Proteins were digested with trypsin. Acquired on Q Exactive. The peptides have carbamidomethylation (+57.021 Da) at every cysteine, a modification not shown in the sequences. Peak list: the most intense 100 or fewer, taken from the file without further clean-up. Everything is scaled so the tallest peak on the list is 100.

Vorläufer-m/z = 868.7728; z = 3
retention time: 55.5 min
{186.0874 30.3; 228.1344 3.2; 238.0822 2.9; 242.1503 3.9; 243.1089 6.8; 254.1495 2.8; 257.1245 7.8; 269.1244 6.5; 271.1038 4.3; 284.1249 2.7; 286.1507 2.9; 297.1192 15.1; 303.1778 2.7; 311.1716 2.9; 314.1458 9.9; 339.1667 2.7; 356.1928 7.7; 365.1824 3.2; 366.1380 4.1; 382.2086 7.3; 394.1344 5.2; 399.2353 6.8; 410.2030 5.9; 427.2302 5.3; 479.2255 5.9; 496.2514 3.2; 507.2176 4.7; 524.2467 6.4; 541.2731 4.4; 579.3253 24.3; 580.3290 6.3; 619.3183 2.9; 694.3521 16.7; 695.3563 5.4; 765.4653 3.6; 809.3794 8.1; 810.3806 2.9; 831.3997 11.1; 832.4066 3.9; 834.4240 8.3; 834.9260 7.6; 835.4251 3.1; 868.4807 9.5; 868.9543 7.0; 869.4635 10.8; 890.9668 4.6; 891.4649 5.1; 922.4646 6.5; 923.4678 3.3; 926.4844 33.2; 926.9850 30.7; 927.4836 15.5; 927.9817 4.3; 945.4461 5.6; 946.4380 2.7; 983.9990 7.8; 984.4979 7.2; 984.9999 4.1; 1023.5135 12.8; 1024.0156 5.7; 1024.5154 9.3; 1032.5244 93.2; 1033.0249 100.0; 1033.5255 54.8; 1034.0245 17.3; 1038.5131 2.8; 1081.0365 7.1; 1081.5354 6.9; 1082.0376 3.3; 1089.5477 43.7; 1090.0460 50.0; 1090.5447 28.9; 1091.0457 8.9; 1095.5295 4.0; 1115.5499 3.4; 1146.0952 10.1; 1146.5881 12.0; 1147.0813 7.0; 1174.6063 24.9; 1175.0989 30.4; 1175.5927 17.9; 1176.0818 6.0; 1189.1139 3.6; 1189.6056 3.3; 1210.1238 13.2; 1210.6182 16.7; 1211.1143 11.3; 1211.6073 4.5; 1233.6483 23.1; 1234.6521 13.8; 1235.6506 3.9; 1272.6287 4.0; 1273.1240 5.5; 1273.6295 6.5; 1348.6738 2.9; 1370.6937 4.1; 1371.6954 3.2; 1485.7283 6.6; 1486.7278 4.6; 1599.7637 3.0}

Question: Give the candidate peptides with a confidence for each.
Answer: ANAGLNPDAIYRDPLTLDDYLGAR
Assignment confidence: very strong
Also possible: none found

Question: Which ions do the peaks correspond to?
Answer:
mz,ion
186.0874,b2
228.1344,int LN
242.1503,int AGL
243.1089,int NAG
257.1245,b3
284.1249,int PDA
286.1507,y3-NH3
297.1192,b4-NH3
303.1778,y3
314.1458,b4
339.1667,y6-NH3++
356.1928,int NAGL
382.2086,int GLNP
399.2353,y4-NH3
410.2030,b5-NH3
427.2302,b5
524.2467,b6-NH3
541.2731,b6
579.3253,y5
580.3290,y5 13C
694.3521,y6
695.3563,y6 13C
809.3794,y7
810.3806,y7 13C
834.4240,y14++
834.9260,y14++ 13C
835.4251,y14++ 13C2
890.9668,y15++
891.4649,y15++ 13C
922.4646,y8
923.4678,y8 13C
926.4844,y16++
926.9850,y16++ 13C
927.4836,y16++ 13C2
927.9817,y16++ 13C3
983.9990,y17++
984.4979,y17++ 13C
984.9999,y17++ 13C2
1023.5135,y9
1024.5154,y9 13C
1032.5244,y18++
1033.0249,y18++ 13C
1033.5255,y18++ 13C2
1034.0245,y18++ 13C3
1081.0365,y19-NH3++
1081.5354,y19-NH3++ 13C
1082.0376,y19-NH3++ 13C2
1089.5477,y19++
1090.0460,y19++ 13C
1090.5447,y19++ 13C2
1091.0457,y19++ 13C3
1146.0952,y20++
1146.5881,y20++ 13C
1147.0813,y20++ 13C2
1174.6063,y21++
1175.0989,y21++ 13C
1175.5927,y21++ 13C2
1210.1238,y22++
1210.6182,y22++ 13C
1211.1143,y22++ 13C2
1211.6073,y22++ 13C3
1233.6483,y11
1234.6521,y11 13C
1235.6506,y11 13C2
1348.6738,y12

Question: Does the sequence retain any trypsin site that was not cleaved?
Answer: 1 missed, following R12.

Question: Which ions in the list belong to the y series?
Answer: y3, y5, y6, y7, y8, y9, y11, y12, y14, y15, y16, y17, y18, y19, y20, y21 and y22.

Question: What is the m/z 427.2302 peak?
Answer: The identity of the m/z 427.2302 peak is b5: the first 5 residues (ANAGL), charge 1+.